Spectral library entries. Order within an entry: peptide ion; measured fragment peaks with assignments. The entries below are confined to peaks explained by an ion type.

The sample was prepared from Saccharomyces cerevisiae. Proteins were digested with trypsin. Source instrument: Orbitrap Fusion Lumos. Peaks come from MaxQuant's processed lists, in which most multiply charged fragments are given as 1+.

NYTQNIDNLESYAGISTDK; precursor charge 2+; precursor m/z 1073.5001
Masse 230.114 Int. 15 <internal TQ>
Masse 243.109 Int. 7 <internal QN>
Masse 250.119 Int. 44 <a2>
Masse 261.088 Int. 7 <b2-NH3>
Masse 262.140 Int. 13 <y2>
Masse 278.114 Int. 33 <b2>
Masse 344.157 Int. 15 <internal TQN>
Masse 361.152 Int. 21 <b3-H2O>
Masse 363.189 Int. 14 <y3>
Masse 379.163 Int. 19 <b3>
Masse 432.210 Int. 6 <y4-H2O>
Masse 450.220 Int. 74 <y4>
Masse 490.194 Int. 6 <b4-NH3>
Masse 563.305 Int. 12 <y5>
Masse 604.238 Int. 11 <b5-NH3>
Masse 620.326 Int. 51 <y6>
Masse 621.265 Int. 9 <b5>
Masse 691.364 Int. 54 <y7>
Masse 717.320 Int. 12 <b6-NH3>
Masse 734.349 Int. 13 <b6>
Masse 854.428 Int. 28 <y8>
Masse 941.459 Int. 66 <y9>
Masse 1052.491 Int. 12 <y10-H2O>
Masse 1059.476 Int. 6 <b9-NH3>
Masse 1070.502 Int. 59 <y10>
Masse 1183.585 Int. 28 <y11>
Masse 1280.609 Int. 5 <y12-NH3>
Masse 1297.629 Int. 34 <y12>
Masse 1394.636 Int. 18 <y13-H2O>
Masse 1412.656 Int. 100 <y13>
Masse 1525.741 Int. 33 <y14>
Masse 1622.761 Int. 10 <y15-NH3>
Masse 1639.785 Int. 37 <y15>
Masse 1749.828 Int. 7 <y16-H2O>
Masse 1868.899 Int. 7 <y17>
Estimated probability: 99%

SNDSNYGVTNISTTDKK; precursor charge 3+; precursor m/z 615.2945
Masse 185.056 Int. 17 <b2-NH3>
Masse 202.082 Int. 47 <b2>
Masse 216.098 Int. 21 <internal TN>
Masse 258.146 Int. 10 <internal GVT>
Masse 275.208 Int. 28 <y2>
Masse 299.099 Int. 9 <b3-H2O>
Masse 300.083 Int. 16 <b3-NH3>
Masse 317.109 Int. 21 <b3>
Masse 491.285 Int. 8 <y4>
Masse 504.272 Int. 12 <y9(2+)>
Masse 592.331 Int. 19 <y5>
Masse 661.354 Int. 9 <y6-H2O>
Masse 679.363 Int. 85 <y6>
Masse 792.446 Int. 22 <y7>
Masse 821.899 Int. 14 <y15(2+)>
Masse 906.492 Int. 44 <y8>
Masse 990.513 Int. 14 <y9-NH3>
Masse 1007.539 Int. 100 <y9>
Masse 1106.613 Int. 12 <y10>
Masse 1163.627 Int. 92 <y11>
Masse 1326.689 Int. 35 <y12>
Masse 1527.768 Int. 14 <y14>
Estimated probability: 99%

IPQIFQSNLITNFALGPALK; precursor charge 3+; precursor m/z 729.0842
Masse 183.149 Int. 6 <a2>
Masse 216.098 Int. 12 <internal QS>
Masse 226.119 Int. 11 <internal PQ>
Masse 260.197 Int. 6 <y2>
Masse 339.204 Int. 18 <b3>
Masse 363.168 Int. 9 <internal FQS>
Masse 428.288 Int. 24 <y4>
Masse 452.287 Int. 22 <b4>
Masse 485.310 Int. 43 <y5>
Masse 598.393 Int. 29 <y6>
Masse 669.431 Int. 49 <y7>
Masse 727.416 Int. 11 <b6>
Masse 814.441 Int. 7 <b7>
Masse 816.499 Int. 34 <y8>
Masse 910.475 Int. 19 <b8-H2O>
Masse 928.491 Int. 63 <b8>
Masse 930.544 Int. 21 <y9>
Masse 1014.571 Int. 14 <y10-NH3>
Masse 1031.590 Int. 100 <y10>
Masse 1041.573 Int. 79 <b9>
Masse 1144.672 Int. 16 <y11>
Masse 1154.651 Int. 8 <b10>
Estimated probability: 95%

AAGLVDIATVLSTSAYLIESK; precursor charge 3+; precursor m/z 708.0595
Masse 200.103 Int. 19 <b3>
Masse 201.124 Int. 12 <internal TV>
Masse 216.134 Int. 15 <y2-H2O>
Masse 234.145 Int. 23 <y2>
Masse 285.192 Int. 31 <a4>
Masse 313.187 Int. 27 <b4>
Masse 345.177 Int. 15 <y3-H2O>
Masse 363.188 Int. 27 <y3>
Masse 476.273 Int. 20 <y4>
Masse 589.354 Int. 16 <y5>
Masse 640.372 Int. 17 <b7>
Masse 752.424 Int. 57 <y6>
Masse 794.444 Int. 13 <b9-H2O>
Masse 823.464 Int. 36 <y7>
Masse 893.505 Int. 23 <b10-H2O>
Masse 910.500 Int. 86 <y8>
Masse 1011.540 Int. 41 <y9>
Masse 1098.573 Int. 100 <y10>
Masse 1211.651 Int. 27 <y11>
Estimated probability: 99%

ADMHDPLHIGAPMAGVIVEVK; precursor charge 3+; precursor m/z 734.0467
Masse 246.181 Int. 13 <y2>
Masse 455.171 Int. 7 <b4>
Masse 456.228 Int. 7 <internal PMAGV>
Masse 569.314 Int. 10 <internal PMAGVI>
Masse 570.198 Int. 28 <b5>
Masse 587.377 Int. 11 <y5>
Masse 743.467 Int. 18 <y7>
Masse 780.336 Int. 33 <b7>
Masse 814.504 Int. 22 <y8>
Masse 889.399 Int. 38 <a8>
Masse 917.394 Int. 78 <b8>
Masse 945.542 Int. 15 <y9>
Masse 1030.479 Int. 17 <b9>
Masse 1042.598 Int. 100 <y10>
Masse 1087.500 Int. 41 <b10>
Masse 1113.634 Int. 8 <y11>
Masse 1158.538 Int. 61 <b11>
Masse 1170.657 Int. 53 <y12>
Masse 1283.742 Int. 17 <y13>
Masse 1386.632 Int. 7 <b13>
Masse 1457.667 Int. 8 <b14>
Masse 1514.692 Int. 34 <b15>
Masse 1613.755 Int. 35 <b16>
Masse 1630.940 Int. 8 <y16>
Masse 1726.836 Int. 11 <b17>
Masse 1745.960 Int. 8 <y17>
Masse 1954.957 Int. 8 <b19>
Estimated probability: 99%